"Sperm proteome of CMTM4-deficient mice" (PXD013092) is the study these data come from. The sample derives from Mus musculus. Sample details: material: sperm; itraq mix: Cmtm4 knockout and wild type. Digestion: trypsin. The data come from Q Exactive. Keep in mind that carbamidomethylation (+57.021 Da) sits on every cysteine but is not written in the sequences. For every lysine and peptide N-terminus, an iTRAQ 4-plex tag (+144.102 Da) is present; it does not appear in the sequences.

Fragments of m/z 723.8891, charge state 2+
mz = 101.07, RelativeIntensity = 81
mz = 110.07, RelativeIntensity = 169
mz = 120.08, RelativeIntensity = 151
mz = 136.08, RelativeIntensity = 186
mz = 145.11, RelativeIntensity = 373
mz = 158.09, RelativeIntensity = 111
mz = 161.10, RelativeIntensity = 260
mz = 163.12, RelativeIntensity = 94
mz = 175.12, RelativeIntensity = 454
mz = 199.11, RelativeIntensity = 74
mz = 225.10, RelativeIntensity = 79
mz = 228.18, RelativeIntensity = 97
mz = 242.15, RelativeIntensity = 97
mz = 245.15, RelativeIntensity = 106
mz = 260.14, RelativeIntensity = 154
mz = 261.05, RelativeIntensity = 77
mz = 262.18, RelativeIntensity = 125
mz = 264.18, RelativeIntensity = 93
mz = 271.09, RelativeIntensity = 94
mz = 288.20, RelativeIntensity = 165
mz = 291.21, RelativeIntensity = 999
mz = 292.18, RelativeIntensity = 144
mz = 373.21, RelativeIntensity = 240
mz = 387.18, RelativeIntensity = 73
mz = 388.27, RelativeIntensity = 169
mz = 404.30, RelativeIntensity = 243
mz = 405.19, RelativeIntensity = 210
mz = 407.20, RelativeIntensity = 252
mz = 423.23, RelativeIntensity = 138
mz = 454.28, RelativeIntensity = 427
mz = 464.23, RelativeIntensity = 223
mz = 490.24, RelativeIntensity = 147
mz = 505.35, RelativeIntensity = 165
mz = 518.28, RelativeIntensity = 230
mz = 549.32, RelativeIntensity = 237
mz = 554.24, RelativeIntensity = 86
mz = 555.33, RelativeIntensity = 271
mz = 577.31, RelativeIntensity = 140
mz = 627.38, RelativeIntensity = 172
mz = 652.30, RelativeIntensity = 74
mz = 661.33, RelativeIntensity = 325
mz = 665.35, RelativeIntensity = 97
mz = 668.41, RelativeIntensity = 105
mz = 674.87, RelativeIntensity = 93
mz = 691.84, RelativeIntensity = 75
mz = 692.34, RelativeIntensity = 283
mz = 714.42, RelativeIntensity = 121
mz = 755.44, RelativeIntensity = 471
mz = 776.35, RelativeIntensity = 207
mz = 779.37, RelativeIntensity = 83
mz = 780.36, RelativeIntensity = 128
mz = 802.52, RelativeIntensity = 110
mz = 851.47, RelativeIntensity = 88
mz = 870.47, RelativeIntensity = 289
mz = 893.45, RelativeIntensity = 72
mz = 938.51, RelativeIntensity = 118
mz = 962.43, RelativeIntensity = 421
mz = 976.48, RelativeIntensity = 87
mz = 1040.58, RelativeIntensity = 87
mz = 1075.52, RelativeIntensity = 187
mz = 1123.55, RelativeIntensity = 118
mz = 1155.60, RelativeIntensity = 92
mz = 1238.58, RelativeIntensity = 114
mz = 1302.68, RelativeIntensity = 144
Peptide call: FDGLN[+0.9840]SLTYK
Chance of being right: 99%
Monoisotopic mass: 1445.7646 Da
Backbone bonds with an ion: 9 of 9
Taxon: Mus musculus
Precursor neutral mass: 1445.764 Da
Peak identities: 291.21 = y(1)+ | 454.28 = y(2)+ | 555.33 = y(3)+ | 668.41 = y(4)+ | 755.44 = y(5)+ | 870.47 = y(6)+ | 1040.58 = y(8)+ | 1155.60 = y(9)+ | 292.18 = b(1)+ | 407.20 = b(2)+ | 464.23 = b(3)+ | 577.31 = b(4)+ | 692.34 = b(5)+ | 779.37 = b(6)+ | 976.48 = b(8)-NH3+ | 264.18 = a(1)+ | 549.32 = a(4)+ | 120.08 = imm. F | 136.08 = imm. Y | 145.11 = whole tag